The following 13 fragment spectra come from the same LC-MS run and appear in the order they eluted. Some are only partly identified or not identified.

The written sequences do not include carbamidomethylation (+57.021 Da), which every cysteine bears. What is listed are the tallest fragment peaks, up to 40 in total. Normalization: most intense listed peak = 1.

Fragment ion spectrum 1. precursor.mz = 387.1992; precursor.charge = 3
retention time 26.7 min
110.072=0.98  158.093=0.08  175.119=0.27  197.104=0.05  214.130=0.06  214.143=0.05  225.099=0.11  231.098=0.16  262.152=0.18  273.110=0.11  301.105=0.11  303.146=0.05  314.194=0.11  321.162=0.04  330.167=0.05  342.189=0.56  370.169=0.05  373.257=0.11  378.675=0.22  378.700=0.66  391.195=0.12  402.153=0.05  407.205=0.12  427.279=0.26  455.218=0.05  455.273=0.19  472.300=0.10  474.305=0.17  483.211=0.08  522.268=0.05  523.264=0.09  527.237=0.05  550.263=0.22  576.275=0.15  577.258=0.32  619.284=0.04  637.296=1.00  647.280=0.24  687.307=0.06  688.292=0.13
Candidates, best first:
  RGQIQGQ(+0.98)ESR (good, 85%)
  RGQIQ(+0.98)GQESR (speculative, 10%)
Ions assigned for the leading candidate: y1 +R 175.119; y2 +S 262.152; y3 +E 391.195; y5 +GQ(+0.98) 577.258; b2 +RG 214.130; b3 +Q 342.189; b4 +I 455.273; y1-NH3 158.093; y6-H2O 687.307; y6-NH3 688.292; b2-NH3 197.104; a3 314.194; a4 427.279

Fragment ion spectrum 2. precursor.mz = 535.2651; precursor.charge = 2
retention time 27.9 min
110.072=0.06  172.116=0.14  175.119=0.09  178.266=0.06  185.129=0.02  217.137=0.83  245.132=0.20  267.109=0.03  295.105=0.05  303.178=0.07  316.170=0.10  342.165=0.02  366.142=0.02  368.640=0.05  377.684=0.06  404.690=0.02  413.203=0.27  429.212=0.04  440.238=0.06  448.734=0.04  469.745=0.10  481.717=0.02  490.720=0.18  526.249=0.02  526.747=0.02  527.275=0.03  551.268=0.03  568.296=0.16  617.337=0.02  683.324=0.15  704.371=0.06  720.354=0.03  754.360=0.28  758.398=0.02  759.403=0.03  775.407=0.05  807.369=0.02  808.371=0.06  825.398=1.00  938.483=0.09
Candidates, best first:
  MIAADQHQR (firm, 99%)
Ions assigned: y1 +R 175.119; y2 +Q 303.178; y3 +H 440.238; y4 +Q 568.296; y5 +D 683.324; y5 2+ 342.165; y6 +A 754.360; y6 2+ 377.684; y7 +A 825.398; y7 2+ 413.203; y8 +I 938.483; y8 2+ 469.745; b2 +MI 245.132; b3 +A 316.170; y4-NH3 551.268; y7-NH3 808.371; y7-NH3 2+ 404.690; a2 217.137; precursor-NH3 2+ 526.747; internal-IA 185.129; H immonium 110.072

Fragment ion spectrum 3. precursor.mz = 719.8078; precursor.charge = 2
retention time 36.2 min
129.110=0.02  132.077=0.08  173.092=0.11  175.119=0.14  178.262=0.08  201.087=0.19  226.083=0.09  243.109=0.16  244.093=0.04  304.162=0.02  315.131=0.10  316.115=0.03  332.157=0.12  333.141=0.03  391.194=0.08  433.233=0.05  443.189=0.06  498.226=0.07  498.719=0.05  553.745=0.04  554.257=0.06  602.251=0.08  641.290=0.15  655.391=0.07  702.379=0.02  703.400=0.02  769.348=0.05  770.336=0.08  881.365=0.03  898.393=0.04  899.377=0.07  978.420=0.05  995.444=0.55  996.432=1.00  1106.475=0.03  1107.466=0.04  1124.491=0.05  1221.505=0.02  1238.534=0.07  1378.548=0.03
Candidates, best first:
  AENQPEQ(+0.98)SYSER (good, 95%)
Ions assigned: y1 +R 175.119; y2 +E 304.162; y3 +S 391.194; y4 +Y 554.257; y5 +S 641.290; y6 +Q(+0.98) 770.336; y7 +E 899.377; y8 +P 996.432; y8 2+ 498.719; y9 +Q 1124.491; y10 +N 1238.534; b2 +AE 201.087; b3 +N 315.131; b4 +Q 443.189; y7-H2O 881.365; y8-H2O 978.420; y9-H2O 1106.475; y9-NH3 1107.466; y9-H2O 2+ 553.745; y10-NH3 1221.505; a2 173.092; internal-EN-H2O 226.083; internal-NQ 243.109; internal-EN 244.093

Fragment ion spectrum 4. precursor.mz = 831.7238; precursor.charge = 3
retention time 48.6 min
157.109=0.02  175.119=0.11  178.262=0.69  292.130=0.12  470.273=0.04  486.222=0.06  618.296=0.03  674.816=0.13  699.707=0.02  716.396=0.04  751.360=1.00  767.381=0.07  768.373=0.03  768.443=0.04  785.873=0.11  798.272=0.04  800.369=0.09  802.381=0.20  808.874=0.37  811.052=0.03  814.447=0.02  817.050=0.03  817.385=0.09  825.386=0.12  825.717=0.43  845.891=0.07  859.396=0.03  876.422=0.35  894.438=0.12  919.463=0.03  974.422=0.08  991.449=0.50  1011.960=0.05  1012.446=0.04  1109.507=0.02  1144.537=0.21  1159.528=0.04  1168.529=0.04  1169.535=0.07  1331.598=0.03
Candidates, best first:
  RLAEFSGDN(+0.98)GGSRPSSAPSGGGGGGTR isolated at M+1 (good, 90%)
Ions assigned: y1 +R 175.119; y8 618.296; y10 +PS 802.381; y14 1144.537; y18 2+ 751.360; y19 2+ +N(+0.98) 808.874; y26 2+ 1168.529; b4 470.273; b8 876.422; b9 +N(+0.98) 991.449; b13 2+ 674.816; b17 2+ 845.891; b26 2+ 1159.528; y1-H2O 157.109; b8-NH3 859.396; b9-NH3 974.422; b13-NH3 1331.598; precursor-H2O 3+ 825.386; precursor-NH3 3+ 825.717; internal-FSG 292.130

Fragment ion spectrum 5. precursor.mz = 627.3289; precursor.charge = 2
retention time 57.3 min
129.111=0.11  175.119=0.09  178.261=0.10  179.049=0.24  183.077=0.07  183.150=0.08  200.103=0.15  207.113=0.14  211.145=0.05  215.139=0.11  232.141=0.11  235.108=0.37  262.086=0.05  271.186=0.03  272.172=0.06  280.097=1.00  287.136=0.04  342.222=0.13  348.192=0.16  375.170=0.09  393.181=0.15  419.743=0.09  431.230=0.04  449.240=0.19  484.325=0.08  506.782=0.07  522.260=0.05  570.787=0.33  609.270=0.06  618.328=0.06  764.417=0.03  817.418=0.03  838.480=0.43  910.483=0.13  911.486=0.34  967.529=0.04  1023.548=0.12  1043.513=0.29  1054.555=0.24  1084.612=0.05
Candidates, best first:
  AQSEPQ(+0.98)QPVLR (tentative, 55%)
  AQSEPQQ(+0.98)PVLR (tentative, 40%)
Ions assigned for the leading candidate: y1 +R 175.119; y4 +PVL 484.325; y7 +PQ(+0.98)Q 838.480; y7 2+ 419.743; y8 +E 967.529; y9 +S 1054.555; b2 +AQ 200.103; b3 +S 287.136; b2-NH3 183.077; precursor-H2O 2+ 618.328

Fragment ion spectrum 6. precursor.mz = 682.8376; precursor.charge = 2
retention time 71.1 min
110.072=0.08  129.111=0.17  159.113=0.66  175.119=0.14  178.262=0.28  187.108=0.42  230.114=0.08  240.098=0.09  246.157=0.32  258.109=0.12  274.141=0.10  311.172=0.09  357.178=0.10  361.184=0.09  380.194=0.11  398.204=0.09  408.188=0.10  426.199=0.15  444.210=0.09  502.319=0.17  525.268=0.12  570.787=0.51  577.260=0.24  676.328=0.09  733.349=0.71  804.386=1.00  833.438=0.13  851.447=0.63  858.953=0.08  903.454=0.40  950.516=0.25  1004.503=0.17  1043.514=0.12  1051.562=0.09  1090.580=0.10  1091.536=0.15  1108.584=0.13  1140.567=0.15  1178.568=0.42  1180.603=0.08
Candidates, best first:
  SVSSTVAGVTDDAR (firm, 99%)
Ions assigned: y1 +R 175.119; y2 +A 246.157; y3 +D 361.184; y5 +TD 577.260; y6 +V 676.328; y7 +G 733.349; y8 +A 804.386; y9 +V 903.454; y11 +ST 1091.536; y12 +S 1178.568; b2 +SV 187.108; b3 +S 274.141; b5-H2O 444.210; a2 159.113

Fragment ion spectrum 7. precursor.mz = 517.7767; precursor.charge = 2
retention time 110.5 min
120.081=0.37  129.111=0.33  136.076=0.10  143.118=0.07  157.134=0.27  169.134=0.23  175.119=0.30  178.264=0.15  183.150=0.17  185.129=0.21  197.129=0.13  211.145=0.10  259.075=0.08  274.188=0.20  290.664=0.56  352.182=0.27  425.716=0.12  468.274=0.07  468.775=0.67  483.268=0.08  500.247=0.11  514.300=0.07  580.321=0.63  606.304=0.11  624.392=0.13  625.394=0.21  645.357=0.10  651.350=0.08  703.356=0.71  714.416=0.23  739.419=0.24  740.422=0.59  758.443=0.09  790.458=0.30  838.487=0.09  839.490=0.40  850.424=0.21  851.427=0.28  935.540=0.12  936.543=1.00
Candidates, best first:
  ALFPNMSVR (firm, 99%)
Ions assigned: y1 +R 175.119; y2 +V 274.188; y5 +NMS 606.304; y6 +P 703.356; y6 2+ 352.182; y7 +F 850.424; y7 2+ 425.716; b2 +AL 185.129; a2 157.134; F immonium 120.081

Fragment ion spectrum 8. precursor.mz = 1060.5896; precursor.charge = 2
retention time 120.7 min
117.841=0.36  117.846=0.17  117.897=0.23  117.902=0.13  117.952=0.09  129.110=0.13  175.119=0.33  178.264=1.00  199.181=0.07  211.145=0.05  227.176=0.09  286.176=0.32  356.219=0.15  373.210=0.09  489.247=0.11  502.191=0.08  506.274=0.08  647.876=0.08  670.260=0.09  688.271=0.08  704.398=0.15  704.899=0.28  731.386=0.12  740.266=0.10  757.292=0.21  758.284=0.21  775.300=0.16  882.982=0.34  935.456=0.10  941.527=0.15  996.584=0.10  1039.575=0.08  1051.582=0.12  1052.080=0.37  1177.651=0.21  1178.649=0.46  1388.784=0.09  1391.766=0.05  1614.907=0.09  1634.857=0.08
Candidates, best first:
  ILEINENVPRPLPQPAYR isolated at M+1 (good, 90%)
Ions assigned: y1 +R 175.119; y4 +PAY 506.274; y6 +PQ 731.386; y8 +PL 941.527; y12 2+ 704.398; b2 +IL 227.176; b3 +E 356.219; b10 1178.649; b12 +PL 1388.784; y4-NH3 489.247; y10-NH3 1177.651; b16-NH3 2+ 882.982; a2 199.181; precursor-NH3 2+ 1051.582; y12 2+ iso1 704.899; precursor-NH3 2+ iso1 1052.080

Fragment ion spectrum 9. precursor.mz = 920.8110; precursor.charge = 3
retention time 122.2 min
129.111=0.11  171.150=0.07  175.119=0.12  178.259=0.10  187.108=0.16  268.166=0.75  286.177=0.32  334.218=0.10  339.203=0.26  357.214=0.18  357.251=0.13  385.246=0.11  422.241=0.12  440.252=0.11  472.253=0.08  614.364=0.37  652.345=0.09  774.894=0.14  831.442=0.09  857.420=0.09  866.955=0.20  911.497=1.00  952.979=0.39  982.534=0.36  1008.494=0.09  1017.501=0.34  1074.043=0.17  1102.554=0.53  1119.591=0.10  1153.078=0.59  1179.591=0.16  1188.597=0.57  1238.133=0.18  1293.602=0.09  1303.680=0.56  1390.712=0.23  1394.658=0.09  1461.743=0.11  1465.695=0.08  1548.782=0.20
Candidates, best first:
  VSVVATGLEGN(+0.98)ALSASPSHAPAEPIQTR (firm, 98%)
Ions assigned: y1 +R 175.119; y5 614.364; y8 +PAE 911.497; y9 +A 982.534; y10 +H 1119.591; y12 +PS 1303.680; y12 2+ 652.345; y13 +S 1390.712; y14 +A 1461.743; y15 +S 1548.782; y15 2+ 774.894; y16 2+ +L 831.442; y17 2+ +A 866.955; y19 2+ +GN(+0.98) 952.979; y20 2+ +E 1017.501; y22 2+ +GL 1102.554; y23 2+ +T 1153.078; y24 2+ +A 1188.597; y25 2+ +V 1238.133; b2 +VS 187.108; b3 +V 286.177; b4 +V 385.246; b23 2+ 1074.043; y20-H2O 2+ 1008.494; y24-H2O 2+ 1179.591; b3-H2O 268.166; a4 357.251; internal-PIQ 339.203; internal-SVVA 357.214; internal-PIQT 440.252

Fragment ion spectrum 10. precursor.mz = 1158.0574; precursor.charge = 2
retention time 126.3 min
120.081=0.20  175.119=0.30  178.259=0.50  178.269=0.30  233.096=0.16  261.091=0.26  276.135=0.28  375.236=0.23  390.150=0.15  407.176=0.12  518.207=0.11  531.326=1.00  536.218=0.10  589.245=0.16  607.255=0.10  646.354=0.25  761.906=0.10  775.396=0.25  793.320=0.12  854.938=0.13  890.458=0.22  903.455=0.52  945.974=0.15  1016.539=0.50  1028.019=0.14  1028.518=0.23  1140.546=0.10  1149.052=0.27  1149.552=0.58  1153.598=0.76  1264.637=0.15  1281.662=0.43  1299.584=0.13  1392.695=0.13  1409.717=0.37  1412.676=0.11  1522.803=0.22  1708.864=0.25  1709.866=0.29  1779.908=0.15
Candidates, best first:
  EMFQAGELQQHLQEN(+0.98)GVTVR (firm, 99%)
Ions assigned: y1 +R 175.119; y3 +TV 375.236; y5 +GV 531.326; y6 +N(+0.98) 646.354; y7 +E 775.396; y8 +Q 903.455; y9 +L 1016.539; y10 +H 1153.598; y11 +Q 1281.662; y12 +Q 1409.717; y13 +L 1522.803; y13 2+ 761.906; y15 +GE 1708.864; y15 2+ 854.938; y16 +A 1779.908; y16 2+ 890.458; y18 2+ +FQ 1028.019; b2 +EM 261.091; b4 +FQ 536.218; b5 +A 607.255; b7 +GE 793.320; b11 1299.584; b12 +L 1412.676; y11-NH3 1264.637; y12-NH3 1392.695; y17-NH3 2+ 945.974; b3-H2O 390.150; b4-H2O 518.207; b5-H2O 589.245; a2 233.096; precursor-H2O 2+ 1149.052; precursor-NH3 2+ 1149.552; internal-FQ 276.135; internal-MFQ 407.176; F immonium 120.081; y18 2+ iso1 1028.518; y15 iso1 1709.866

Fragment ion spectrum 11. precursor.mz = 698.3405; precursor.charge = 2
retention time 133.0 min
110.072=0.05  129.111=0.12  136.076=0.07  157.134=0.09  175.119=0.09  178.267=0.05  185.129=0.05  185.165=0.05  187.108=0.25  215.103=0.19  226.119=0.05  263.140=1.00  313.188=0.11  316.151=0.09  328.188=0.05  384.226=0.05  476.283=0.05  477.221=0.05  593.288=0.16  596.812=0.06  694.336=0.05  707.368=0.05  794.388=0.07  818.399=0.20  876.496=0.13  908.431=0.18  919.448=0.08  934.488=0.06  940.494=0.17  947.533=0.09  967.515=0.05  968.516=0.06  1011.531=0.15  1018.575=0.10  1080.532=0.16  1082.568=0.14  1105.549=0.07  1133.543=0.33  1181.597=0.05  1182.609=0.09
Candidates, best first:
  DVTPLMHNPQPF (fair, 80%)
Ions assigned: y2 +PF 263.140; y9 1080.532; b2 +DV 215.103; b3 +T 316.151; b7 794.388; b8 +N 908.431; b10 +PQ 1133.543; a2 187.108; a10 1105.549; internal-PQ 226.119; internal-HNPQ 477.221; internal-PLMHN 593.288; H immonium 110.072

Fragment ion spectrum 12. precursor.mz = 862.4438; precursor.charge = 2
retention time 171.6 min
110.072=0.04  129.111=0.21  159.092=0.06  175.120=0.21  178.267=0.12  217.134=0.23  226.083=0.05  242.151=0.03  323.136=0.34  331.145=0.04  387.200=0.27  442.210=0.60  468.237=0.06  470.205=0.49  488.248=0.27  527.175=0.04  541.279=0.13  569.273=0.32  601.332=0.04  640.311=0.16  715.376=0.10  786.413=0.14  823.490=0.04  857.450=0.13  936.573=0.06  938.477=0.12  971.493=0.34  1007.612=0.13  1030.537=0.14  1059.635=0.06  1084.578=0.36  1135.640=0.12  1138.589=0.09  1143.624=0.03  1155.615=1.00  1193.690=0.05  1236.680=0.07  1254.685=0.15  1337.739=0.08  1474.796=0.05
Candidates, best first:
  AN(-17.03)GPFVALNAANITPDR (speculative, 35%)
  AN(-17.03)GPFVAINAANITPDR (speculative, 35%)
Ions assigned for the leading candidate: y1 +R 175.120; y3 +PD 387.200; y4 +T 488.248; y5 +I 601.332; y6 +N 715.376; y7 +A 786.413; y8 +A 857.450; y9 +N 971.493; y10 +L 1084.578; y11 +A 1155.615; y12 +V 1254.685; b3 +AN(-17.03)G 226.083; b4 +P 323.136; b5 +F 470.205; b6 +V 569.273; b7 +A 640.311; b10 +LNA 938.477; y11-NH3 1138.589; y12-H2O 1236.680; a5 442.210; a6 541.279

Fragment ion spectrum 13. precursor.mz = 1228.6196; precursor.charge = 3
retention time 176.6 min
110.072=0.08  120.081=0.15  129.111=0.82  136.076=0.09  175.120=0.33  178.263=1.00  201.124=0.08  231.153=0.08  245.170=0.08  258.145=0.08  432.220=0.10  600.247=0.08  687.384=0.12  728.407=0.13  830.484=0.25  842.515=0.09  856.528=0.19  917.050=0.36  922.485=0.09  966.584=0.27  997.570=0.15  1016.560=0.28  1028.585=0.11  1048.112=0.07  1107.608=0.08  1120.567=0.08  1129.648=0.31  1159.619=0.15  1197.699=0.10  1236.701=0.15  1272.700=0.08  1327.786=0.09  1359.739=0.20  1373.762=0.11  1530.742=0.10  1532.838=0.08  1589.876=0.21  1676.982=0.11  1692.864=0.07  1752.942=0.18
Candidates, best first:
  SGIIETNFREECETDLFGEQVVLCGGLVELIR isolated at M+1 (tentative, 55%)
Ions assigned: y1 +R 175.120; y8 856.528; y9 +C 1016.560; y10 +L 1129.648; y12 +VV 1327.786; b3 +SGI 258.145; F immonium 120.081

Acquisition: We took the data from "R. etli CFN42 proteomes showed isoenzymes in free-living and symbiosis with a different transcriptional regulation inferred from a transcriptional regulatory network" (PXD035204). The sample analysed here came from Rhizobium etli CFN 42. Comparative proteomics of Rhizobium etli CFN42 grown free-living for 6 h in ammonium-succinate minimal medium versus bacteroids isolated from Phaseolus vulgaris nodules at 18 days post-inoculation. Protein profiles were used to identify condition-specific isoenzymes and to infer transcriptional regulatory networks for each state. Sample details: strain: CFN42; material: free-living cells; setting: free-living culture; time: 6 h growth; medium: minimal medium with ammonium chloride and succinate. Enzymatic digestion was performed using trypsin. These are HCD spectra acquired on LTQ.